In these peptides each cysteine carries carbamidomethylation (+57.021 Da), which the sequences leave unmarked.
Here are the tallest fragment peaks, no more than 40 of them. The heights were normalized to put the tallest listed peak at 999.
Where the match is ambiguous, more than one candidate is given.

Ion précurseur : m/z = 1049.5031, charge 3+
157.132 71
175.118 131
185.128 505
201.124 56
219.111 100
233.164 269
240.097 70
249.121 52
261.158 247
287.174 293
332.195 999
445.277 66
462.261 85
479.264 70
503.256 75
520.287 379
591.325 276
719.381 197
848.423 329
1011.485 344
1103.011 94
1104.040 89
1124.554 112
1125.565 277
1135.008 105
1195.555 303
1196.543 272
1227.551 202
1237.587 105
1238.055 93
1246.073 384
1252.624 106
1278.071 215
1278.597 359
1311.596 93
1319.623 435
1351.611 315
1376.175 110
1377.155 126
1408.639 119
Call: not identified

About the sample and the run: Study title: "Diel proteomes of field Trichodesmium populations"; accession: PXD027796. Sample details: organism: Trichodesmium; material: colonies of mixed morphology; setting: open ocean surface, subtropical Atlantic; extract: SDS protein extract, tryptic digest. Enzymatic digestion was performed using trypsin. Instrument = Q Exactive HF.